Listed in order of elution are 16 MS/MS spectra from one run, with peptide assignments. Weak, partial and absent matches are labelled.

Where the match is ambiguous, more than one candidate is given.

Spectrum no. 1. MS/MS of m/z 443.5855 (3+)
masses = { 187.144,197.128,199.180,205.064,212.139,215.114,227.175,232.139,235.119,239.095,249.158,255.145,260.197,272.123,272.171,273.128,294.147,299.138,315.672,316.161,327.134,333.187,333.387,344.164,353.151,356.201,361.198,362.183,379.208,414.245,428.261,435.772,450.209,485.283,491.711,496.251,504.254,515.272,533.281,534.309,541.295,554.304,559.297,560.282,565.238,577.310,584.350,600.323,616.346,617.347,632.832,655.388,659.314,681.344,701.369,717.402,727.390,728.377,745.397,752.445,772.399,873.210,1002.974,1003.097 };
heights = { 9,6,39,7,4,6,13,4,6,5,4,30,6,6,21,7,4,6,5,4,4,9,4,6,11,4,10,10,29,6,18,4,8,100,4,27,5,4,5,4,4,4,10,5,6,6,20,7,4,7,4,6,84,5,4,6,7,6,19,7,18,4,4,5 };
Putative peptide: QLHPTPAVGGVPR, secure
Marked peaks: {"197.128": "int. VP", "235.119": "int. HP", "255.145": "y2-NH3", "272.171": "y2", "361.198": "b3-H2O", "362.183": "b3-NH3", "379.208": "b3", "428.261": "y4", "485.283": "y5", "559.297": "b5-H2O", "560.282": "b5-NH3", "577.310": "b5", "584.350": "y6", "655.388": "y7", "717.402": "a7", "727.390": "b7-H2O", "728.377": "b7-NH3", "745.397": "b7", "752.445": "y8"}

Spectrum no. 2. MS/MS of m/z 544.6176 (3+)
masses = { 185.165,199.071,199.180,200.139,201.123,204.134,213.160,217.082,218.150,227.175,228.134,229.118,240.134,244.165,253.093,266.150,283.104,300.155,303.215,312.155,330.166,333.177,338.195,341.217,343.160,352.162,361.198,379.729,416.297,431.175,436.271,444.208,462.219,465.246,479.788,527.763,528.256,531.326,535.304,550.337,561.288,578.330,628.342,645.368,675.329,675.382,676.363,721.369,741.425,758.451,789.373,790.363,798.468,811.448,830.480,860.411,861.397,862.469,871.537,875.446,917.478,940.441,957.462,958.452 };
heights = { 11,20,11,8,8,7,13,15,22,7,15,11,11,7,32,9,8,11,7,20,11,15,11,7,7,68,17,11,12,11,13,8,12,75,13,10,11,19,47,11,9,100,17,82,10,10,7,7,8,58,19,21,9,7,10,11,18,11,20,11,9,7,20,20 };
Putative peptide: DHVIIPPANNVEDAK, secure
Marked peaks: {"200.139": "y2-H2O", "201.123": "y2-NH3", "218.150": "y2", "253.093": "b2", "266.150": "int. PPA", "333.177": "y3", "338.195": "b6 2+", "343.160": "int. NVE", "352.162": "b3", "444.208": "y4-H2O", "462.219": "y4", "465.246": "b4", "527.763": "y10 2+", "550.337": "a5", "561.288": "y5", "578.330": "b5", "675.329": "y6", "675.382": "b6", "789.373": "y7", "860.411": "y8", "940.441": "y9-NH3", "957.462": "y9"}

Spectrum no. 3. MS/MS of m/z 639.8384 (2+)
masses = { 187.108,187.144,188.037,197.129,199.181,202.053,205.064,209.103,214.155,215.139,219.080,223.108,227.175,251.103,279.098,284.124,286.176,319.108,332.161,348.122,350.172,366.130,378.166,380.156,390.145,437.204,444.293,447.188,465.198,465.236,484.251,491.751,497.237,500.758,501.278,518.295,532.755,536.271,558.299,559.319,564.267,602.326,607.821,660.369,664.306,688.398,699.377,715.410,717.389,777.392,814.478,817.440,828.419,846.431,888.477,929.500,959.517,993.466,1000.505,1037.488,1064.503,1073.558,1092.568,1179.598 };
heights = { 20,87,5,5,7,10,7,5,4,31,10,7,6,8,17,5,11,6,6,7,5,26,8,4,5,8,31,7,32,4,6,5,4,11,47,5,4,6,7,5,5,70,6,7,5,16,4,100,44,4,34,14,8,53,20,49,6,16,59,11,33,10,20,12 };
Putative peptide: VSYDVITPSAAR, secure
Marked peaks: {"187.108": "b2", "332.161": "b3-H2O", "350.172": "b3", "366.130": "int. SYD", "378.166": "int. YDV", "437.204": "a4", "447.188": "b4-H2O", "465.198": "b4", "484.251": "y5-NH3", "501.278": "y5", "536.271": "a5", "564.267": "b5", "602.326": "y6", "715.410": "y7", "814.478": "y8", "929.500": "y9", "1092.568": "y10", "1179.598": "y11"}
Looks chimeric with: TIAM(ox)EGTDGLVR (2+), giving b2 215.139, b3 286.176, y4 444.293, y5 559.319, y6 660.369, y7 717.389, y8 846.431, y9 993.466, y10 1064.503

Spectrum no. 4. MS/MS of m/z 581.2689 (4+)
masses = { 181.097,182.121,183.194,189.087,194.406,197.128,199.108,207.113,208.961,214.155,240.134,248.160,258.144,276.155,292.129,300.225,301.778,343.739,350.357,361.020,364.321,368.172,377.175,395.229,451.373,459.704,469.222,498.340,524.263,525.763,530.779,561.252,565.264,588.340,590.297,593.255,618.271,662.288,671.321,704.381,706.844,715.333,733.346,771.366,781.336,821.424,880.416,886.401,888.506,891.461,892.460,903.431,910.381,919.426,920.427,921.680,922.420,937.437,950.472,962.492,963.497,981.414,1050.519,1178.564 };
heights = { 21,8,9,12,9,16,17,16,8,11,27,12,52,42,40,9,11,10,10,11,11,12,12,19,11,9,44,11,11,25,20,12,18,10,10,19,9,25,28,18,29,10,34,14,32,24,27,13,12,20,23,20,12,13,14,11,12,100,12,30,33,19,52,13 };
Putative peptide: STEKDGYEAYQLGFGERDEK, secure
Marked peaks: {"189.087": "b2", "258.144": "y2-H2O", "276.155": "y2", "292.129": "int. YQ", "469.222": "y8 2+", "525.763": "y9 2+", "561.252": "b5", "618.271": "b6", "671.321": "y11 2+", "706.844": "y12 2+", "715.333": "y6-H2O", "733.346": "y6", "771.366": "y13 2+", "781.336": "b7", "880.416": "y7", "910.381": "b8", "919.426": "y8-H2O", "920.427": "y8-H2O M+1", "937.437": "y8", "981.414": "b9", "1050.519": "y9"}

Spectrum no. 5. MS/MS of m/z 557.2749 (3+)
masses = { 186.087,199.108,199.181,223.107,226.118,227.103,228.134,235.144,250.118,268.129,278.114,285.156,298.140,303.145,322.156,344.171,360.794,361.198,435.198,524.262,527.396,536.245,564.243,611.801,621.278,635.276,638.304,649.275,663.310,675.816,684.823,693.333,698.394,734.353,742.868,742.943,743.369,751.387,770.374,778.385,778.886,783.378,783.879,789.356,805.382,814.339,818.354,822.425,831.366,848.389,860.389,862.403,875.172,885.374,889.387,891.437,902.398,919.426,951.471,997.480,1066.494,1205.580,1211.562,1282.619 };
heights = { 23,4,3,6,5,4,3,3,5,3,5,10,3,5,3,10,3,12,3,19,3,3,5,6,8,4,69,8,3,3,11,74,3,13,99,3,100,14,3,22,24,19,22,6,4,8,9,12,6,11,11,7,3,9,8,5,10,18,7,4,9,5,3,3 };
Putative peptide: NAVYRDEAINYWR, secure
Marked peaks: {"186.087": "b2", "228.134": "int. IN", "250.118": "int. NY-CO", "268.129": "b3-NH3", "278.114": "int. NY", "285.156": "b3", "344.171": "y2-NH3", "361.198": "y2", "435.198": "int. YRD", "524.262": "y3", "564.243": "int. YRDE", "611.801": "y9 2+", "621.278": "y4-NH3", "638.304": "y4", "684.823": "y10-NH3 2+", "693.333": "y10 2+", "742.868": "y11 2+", "743.369": "y11 2+ M+1", "751.387": "y5", "778.385": "y12 2+", "778.886": "y12 2+ M+1", "822.425": "y6", "831.366": "b7-NH3", "848.389": "b7", "891.437": "a8", "902.398": "b8-NH3", "919.426": "b8", "951.471": "y7", "1066.494": "y8", "1205.580": "y9-NH3"}

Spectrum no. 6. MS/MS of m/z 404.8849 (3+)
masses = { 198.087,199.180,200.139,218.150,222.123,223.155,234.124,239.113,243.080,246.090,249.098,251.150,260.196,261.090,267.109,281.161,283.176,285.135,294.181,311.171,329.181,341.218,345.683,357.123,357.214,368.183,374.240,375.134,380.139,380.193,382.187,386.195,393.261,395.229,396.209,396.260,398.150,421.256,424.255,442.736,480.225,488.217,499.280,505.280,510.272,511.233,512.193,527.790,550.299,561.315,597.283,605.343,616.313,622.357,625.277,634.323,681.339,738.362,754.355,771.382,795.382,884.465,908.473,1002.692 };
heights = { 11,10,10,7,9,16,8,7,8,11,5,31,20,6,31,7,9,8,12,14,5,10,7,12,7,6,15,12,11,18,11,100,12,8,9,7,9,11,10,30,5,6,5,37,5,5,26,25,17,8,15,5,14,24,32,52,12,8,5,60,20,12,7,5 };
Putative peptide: GTGLLHEMNLK, secure
Marked peaks: {"198.087": "b3-H2O", "223.155": "int. LH-CO", "239.113": "int. HE-CO", "243.080": "int. EM-H2O", "246.090": "int. MN", "249.098": "int. HE-H2O", "251.150": "int. LH", "260.196": "y2", "261.090": "int. EM", "267.109": "int. HE", "281.161": "b6-H2O 2+", "311.171": "b4-H2O", "329.181": "b4", "345.683": "b7-H2O 2+", "357.123": "int. EMN-H2O", "357.214": "y3-NH3", "374.240": "y3", "375.134": "int. EMN", "380.139": "int. HEM-H2O", "380.193": "int. LHE", "386.195": "y6 2+", "398.150": "int. HEM", "421.256": "int. GLLH", "424.255": "b5-H2O", "442.736": "y7 2+", "488.217": "int. EMNL", "499.280": "y8 2+", "505.280": "y4", "511.233": "int. LHEM", "512.193": "int. HEMN", "527.790": "y9 2+", "561.315": "b6-H2O", "616.313": "y5-H2O", "634.323": "y5", "754.355": "y6-NH3", "771.382": "y6", "884.465": "y7"}

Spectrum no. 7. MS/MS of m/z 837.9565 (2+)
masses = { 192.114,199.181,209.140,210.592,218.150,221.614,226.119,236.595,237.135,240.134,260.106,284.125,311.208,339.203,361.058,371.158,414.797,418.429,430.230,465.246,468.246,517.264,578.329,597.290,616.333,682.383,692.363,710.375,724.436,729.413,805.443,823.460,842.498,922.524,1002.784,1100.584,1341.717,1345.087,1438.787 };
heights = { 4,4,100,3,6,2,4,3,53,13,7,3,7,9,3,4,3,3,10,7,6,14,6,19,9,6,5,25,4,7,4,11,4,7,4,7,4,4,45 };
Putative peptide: HVPAAVEEIIVSPDAK, secure
Marked peaks: {"209.140": "a2", "218.150": "y2", "237.135": "b2", "240.134": "int. PAA", "284.125": "int. PDA", "339.203": "int. VPAA", "371.158": "int. SPDA", "430.230": "y4", "468.246": "int. PAAVE", "517.264": "y5", "597.290": "int. PAAVEE", "616.333": "y6", "729.413": "y7", "842.498": "y8", "1100.584": "y10", "1341.717": "y13", "1438.787": "y14"}

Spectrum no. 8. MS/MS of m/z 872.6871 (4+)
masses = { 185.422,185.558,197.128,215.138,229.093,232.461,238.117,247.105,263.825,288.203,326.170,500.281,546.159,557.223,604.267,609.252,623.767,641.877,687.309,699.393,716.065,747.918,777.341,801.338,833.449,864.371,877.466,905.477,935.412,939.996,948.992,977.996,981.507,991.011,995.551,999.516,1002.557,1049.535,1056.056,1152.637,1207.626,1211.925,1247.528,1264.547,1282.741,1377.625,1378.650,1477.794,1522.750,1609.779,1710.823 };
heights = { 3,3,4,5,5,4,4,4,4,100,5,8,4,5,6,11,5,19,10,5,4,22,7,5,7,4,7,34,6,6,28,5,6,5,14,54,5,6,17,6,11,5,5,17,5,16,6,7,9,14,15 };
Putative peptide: KYSDDPASATNGGLITSGSGNPDLEVATLRPDLR, probable
Marked peaks: {"197.128": "int. IT-H2O", "215.138": "int. IT", "229.093": "int. NGG", "288.203": "y2", "326.170": "int. PDL", "500.281": "y4", "604.267": "b12 2+", "609.252": "b5", "623.767": "b13-H2O 2+", "641.877": "y11 2+", "699.393": "y12 2+", "747.918": "y13 2+", "777.341": "b7", "833.449": "y15 2+", "864.371": "b8", "905.477": "y17 2+", "935.412": "b9", "939.996": "y18-H2O 2+", "948.992": "y18 2+", "991.011": "y19-NH3 2+", "999.516": "y19 2+", "1056.056": "y20 2+", "1152.637": "y10-NH3", "1247.528": "b13-NH3", "1264.547": "b13", "1282.741": "y11", "1377.625": "b14", "1477.794": "y13-NH3"}

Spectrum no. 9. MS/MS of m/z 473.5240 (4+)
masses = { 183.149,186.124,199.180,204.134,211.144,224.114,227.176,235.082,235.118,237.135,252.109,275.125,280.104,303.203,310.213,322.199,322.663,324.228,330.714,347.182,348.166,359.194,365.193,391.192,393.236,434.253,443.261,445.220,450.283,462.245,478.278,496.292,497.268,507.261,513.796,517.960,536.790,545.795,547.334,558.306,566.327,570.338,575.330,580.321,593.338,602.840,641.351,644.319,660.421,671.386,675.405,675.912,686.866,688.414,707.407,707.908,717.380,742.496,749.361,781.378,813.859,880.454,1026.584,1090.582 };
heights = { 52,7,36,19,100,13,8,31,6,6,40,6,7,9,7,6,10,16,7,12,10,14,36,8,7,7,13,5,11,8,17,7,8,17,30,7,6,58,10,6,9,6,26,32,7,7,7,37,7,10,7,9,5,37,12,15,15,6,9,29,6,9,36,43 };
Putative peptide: ILNHPLIPLVHHGM(ox)VGK, secure
Marked peaks: {"186.124": "y2-H2O", "199.180": "a2", "204.134": "y2", "227.176": "b2", "303.203": "y3", "310.213": "int. PLV", "322.663": "y6 2+", "324.228": "int. PLI", "359.194": "y7-CH4SO 2+", "365.193": "int. LNH", "391.192": "y7 2+", "443.261": "y5-CH4SO", "450.283": "a4", "462.245": "int. LNHP", "478.278": "b4", "497.268": "y9 2+", "507.261": "y5", "513.796": "y10-CH4SO 2+", "545.795": "y10 2+", "547.334": "a5", "558.306": "b5-NH3", "575.330": "b5", "580.321": "y6-CH4SO", "593.338": "y16 3+", "641.351": "int. PLVHHG", "644.319": "y6", "660.421": "a6", "671.386": "b6-NH3", "675.405": "y13-CH4SO 2+", "675.912": "y13-CH4SO 2+ M+1", "688.414": "b6", "707.407": "y13 2+", "707.908": "y13 2+ M+1", "717.380": "y7-CH4SO", "781.378": "y7", "880.454": "y8", "1026.584": "y10-CH4SO", "1090.582": "y10"}

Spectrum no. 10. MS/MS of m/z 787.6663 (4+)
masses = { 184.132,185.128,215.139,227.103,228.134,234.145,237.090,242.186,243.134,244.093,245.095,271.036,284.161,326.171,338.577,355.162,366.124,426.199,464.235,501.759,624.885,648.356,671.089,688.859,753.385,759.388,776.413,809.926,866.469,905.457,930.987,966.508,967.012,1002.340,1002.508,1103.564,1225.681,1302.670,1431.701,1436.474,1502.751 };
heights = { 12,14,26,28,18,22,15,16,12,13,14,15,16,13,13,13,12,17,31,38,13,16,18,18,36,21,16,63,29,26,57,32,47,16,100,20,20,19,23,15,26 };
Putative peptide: TSIKPEVVVGNHDELLEALTPEQAITESK, probable
Marked peaks: {"185.128": "int. AL", "215.139": "int. LT", "227.103": "int. PE", "234.145": "y2", "242.186": "int. IK", "243.134": "int. EL", "284.161": "b3-H2O", "326.171": "int. PEV", "355.162": "int. PEQ", "426.199": "int. PEQA", "464.235": "y4", "501.759": "y9 2+", "648.356": "y6", "688.859": "b13 2+", "753.385": "b14 2+", "759.388": "y7-NH3", "776.413": "y7", "809.926": "b15 2+", "866.469": "b16 2+", "905.457": "y8", "930.987": "b17 2+", "966.508": "b18 2+", "967.012": "b18 2+ M+1", "1002.508": "y9", "1103.564": "y10"}

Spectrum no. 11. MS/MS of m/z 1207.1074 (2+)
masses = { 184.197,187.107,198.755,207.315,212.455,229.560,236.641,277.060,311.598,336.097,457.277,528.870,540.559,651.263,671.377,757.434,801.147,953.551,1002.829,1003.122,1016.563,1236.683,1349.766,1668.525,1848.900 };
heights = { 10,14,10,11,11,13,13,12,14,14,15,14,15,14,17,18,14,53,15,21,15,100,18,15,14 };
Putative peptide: VSVDFDQGESLPWPVNNGVVVR, uncertain
Marked peaks: {"187.107": "b2", "757.434": "y7", "953.551": "y9", "1236.683": "y11", "1349.766": "y12"}

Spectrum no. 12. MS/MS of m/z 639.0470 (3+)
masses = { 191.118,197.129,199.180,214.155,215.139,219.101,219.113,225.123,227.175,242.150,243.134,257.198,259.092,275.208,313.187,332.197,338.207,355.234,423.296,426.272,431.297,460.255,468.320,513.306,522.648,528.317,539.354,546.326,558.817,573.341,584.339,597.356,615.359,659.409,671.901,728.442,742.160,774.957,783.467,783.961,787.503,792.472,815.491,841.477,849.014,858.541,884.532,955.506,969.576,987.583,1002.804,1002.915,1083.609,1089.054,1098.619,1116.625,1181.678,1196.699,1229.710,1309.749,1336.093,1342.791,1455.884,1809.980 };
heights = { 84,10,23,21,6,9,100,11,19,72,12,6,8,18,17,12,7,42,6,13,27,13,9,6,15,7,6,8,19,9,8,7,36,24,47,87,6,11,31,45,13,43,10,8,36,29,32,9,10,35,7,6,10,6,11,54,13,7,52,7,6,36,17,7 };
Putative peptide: FAIQLLLEEAKLDGVKK, secure
Marked peaks: {"191.118": "a2", "199.180": "int. LL-CO", "214.155": "int. IQ-CO", "215.139": "int. LE-CO", "219.113": "b2", "225.123": "int. LE-H2O", "227.175": "int. LL", "242.150": "int. IQ", "243.134": "int. LE", "257.198": "y2-H2O", "259.092": "int. EE", "275.208": "y2", "313.187": "int. AIQ", "332.197": "b3", "355.234": "int. IQL", "426.272": "int. AIQL", "431.297": "y4", "460.255": "b4", "468.320": "int. IQLL", "528.317": "y5-H2O", "546.326": "y5", "558.817": "y10 2+", "573.341": "b5", "615.359": "y11 2+", "659.409": "y6", "671.901": "y12 2+", "728.442": "y13 2+", "783.467": "y14-H2O 2+", "783.961": "y14-NH3 2+", "787.503": "y7", "792.472": "y14 2+", "849.014": "y15 2+", "858.541": "y8", "884.532": "y16 2+", "969.576": "y9-H2O", "987.583": "y9", "1098.619": "y10-H2O", "1116.625": "y10", "1229.710": "y11", "1342.791": "y12", "1455.884": "y13"}

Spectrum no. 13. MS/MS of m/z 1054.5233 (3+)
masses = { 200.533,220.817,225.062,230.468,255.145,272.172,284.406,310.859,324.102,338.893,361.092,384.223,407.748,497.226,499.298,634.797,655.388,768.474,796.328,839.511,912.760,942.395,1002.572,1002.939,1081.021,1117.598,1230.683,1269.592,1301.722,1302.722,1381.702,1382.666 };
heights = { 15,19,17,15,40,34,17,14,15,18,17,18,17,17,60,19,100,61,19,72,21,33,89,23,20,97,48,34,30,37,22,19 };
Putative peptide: LGDDSAVM(ox)HVQVISTGSM(ox)ALDYALGVGGLPR, probable
Marked peaks: {"255.145": "y2-NH3", "272.172": "y2", "499.298": "y5", "634.797": "b12 2+", "655.388": "y7", "768.474": "y8", "839.511": "y9", "942.395": "b9", "1002.572": "y10", "1117.598": "y11", "1230.683": "y12", "1301.722": "y13", "1302.722": "y13 M+1"}

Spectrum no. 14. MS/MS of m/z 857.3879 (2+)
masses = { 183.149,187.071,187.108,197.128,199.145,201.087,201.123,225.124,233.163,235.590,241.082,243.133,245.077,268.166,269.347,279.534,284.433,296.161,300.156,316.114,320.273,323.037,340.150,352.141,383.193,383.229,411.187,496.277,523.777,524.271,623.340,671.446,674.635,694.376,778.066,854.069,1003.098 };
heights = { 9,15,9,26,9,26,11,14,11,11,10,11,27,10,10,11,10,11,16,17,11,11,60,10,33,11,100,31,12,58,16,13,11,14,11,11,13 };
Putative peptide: (pyro)-QIDAIVAEIEGEEDEA, probable
Marked peaks: {"187.071": "int. DA", "197.128": "a2", "201.087": "y2-H2O", "225.124": "b2", "243.133": "int. EI", "245.077": "int. ED", "300.156": "int. IDA", "316.114": "y3-H2O", "340.150": "b3", "383.193": "a4", "411.187": "b4", "496.277": "a5", "524.271": "b5", "623.340": "b6", "694.376": "b7"}

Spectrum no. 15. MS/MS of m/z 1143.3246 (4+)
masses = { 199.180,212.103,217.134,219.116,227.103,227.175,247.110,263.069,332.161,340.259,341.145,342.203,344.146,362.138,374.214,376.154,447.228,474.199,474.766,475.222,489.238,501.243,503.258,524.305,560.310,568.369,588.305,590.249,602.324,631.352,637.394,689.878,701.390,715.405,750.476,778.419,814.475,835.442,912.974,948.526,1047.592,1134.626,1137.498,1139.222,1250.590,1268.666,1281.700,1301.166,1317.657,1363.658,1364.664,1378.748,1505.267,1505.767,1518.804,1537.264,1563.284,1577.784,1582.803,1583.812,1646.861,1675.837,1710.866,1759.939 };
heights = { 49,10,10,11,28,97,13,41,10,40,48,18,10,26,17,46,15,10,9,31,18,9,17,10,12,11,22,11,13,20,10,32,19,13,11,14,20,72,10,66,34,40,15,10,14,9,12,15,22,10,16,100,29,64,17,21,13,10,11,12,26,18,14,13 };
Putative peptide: LLILDM(ox)VIDDPENPNFDYLSHYILGAGM(ox)PFSVLGFKEQAR, probable
Marked peaks: {"199.180": "a2", "212.103": "int. NP", "219.116": "int. M(ox)V-CO", "227.103": "int. PE", "227.175": "b2", "247.110": "int. M(ox)V", "263.069": "int. DM(ox)", "332.161": "int. PFS", "340.259": "b3", "341.145": "int. PEN", "342.203": "int. ILD", "344.146": "int. IDD", "362.138": "int. DM(ox)V", "374.214": "y3", "376.154": "int. LDM(ox)", "474.199": "int. PNFD", "474.766": "y8 2+", "475.222": "int. LDM(ox)V", "489.238": "int. ILDM(ox)", "501.243": "int. YLSH", "503.258": "y4", "524.305": "y9 2+", "568.369": "b5", "631.352": "y5", "689.878": "y12 2+", "715.405": "b6", "750.476": "b7-CH4SO", "778.419": "y6", "814.475": "b7", "835.442": "y7", "948.526": "y8", "1047.592": "y9", "1134.626": "y10", "1281.700": "y11", "1378.748": "y12", "1505.267": "y27-CH4SO 2+", "1505.767": "y27-CH4SO 2+ M+1", "1518.804": "y14-CH4SO", "1537.264": "y27 2+", "1577.784": "b14-NH3", "1582.803": "y14", "1583.812": "y14 M+1", "1646.861": "y16-CH4SO", "1710.866": "y16", "1759.939": "y17-CH4SO"}

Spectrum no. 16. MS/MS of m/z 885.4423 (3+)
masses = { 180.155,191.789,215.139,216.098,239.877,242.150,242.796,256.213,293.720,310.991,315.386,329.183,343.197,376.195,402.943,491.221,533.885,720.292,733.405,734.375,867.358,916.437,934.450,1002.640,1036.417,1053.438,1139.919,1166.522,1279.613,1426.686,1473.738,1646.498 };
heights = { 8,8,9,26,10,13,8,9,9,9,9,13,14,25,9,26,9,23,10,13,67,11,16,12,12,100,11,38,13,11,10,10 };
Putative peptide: AAVTLDYAELLSQLLWFNDDSNR, secure
Marked peaks: {"215.139": "int. TL", "216.098": "int. SQ", "242.150": "b3", "329.183": "int. LSQ", "343.197": "b4", "376.195": "y3", "491.221": "y4", "720.292": "y6", "734.375": "b7", "867.358": "y7", "916.437": "b9-H2O", "934.450": "b9", "1036.417": "y8-NH3", "1053.438": "y8", "1166.522": "y9", "1279.613": "y10"}

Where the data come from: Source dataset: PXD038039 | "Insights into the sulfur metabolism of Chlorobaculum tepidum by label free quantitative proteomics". Source species: Chlorobaculum tepidum TLS. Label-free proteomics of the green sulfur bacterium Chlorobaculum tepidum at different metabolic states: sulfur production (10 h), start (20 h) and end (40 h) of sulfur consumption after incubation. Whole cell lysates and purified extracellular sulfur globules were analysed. Recorded for this sample: material: whole cell lysate; time: 40 hours post incubation. The enzyme used for digestion was trypsin. Tandem mass spectra were obtained by HCD.